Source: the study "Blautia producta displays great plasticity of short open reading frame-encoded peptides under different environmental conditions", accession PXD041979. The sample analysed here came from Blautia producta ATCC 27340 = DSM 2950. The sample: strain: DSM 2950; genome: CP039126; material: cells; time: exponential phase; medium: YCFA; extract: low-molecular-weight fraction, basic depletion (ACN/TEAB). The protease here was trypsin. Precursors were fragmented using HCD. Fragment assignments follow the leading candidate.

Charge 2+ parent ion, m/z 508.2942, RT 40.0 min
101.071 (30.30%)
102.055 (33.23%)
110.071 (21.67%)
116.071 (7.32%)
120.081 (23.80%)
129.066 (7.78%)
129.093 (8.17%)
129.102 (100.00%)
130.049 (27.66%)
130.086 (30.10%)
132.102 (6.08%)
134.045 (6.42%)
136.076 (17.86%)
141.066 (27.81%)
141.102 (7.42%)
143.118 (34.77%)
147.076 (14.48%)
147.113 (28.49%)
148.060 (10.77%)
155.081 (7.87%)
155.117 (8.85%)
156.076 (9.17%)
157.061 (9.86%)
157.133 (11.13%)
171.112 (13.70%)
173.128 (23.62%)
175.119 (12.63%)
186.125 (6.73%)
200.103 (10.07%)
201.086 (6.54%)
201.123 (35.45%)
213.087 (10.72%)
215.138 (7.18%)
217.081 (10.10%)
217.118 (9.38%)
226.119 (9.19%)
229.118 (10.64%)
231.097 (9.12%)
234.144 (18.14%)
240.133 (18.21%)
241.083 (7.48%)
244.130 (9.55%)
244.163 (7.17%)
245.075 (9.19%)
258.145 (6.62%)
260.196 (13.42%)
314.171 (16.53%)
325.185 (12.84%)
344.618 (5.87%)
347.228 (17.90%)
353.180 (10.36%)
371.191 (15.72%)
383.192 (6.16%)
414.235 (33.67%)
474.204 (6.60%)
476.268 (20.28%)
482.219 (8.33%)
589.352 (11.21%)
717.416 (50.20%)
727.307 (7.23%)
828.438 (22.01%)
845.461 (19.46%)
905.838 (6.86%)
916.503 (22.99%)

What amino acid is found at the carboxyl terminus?
Lysine, written K.

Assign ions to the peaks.
147.113: y1 | 234.144: y2 | 347.228: y3 | 476.268: y4 | 589.352: y5 | 717.416: y7 | 845.461: y8 | 916.503: y9 | 171.112: b2 | 129.102: y1-H2O | 130.086: y1-NH3 | 217.118: y2-NH3 | 828.438: y8-NH3 | 414.235: y8-H2O++ | 143.118: a2 | 314.171: ALE internal | 371.191: GALE internal | 101.071: imm Q | 102.055: imm E

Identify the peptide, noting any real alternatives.
VAQGALEISK, 0.99

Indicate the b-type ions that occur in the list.
b2.

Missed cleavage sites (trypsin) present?
No site was missed.

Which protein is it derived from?
Acetyl-CoA decarbonylase/synthase complex subunit gamma (GXM18_01140, A0ABX6J2B2), residues 32 to 41.

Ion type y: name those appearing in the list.
y1, y2, y3, y4, y5, y7, y8 and y9.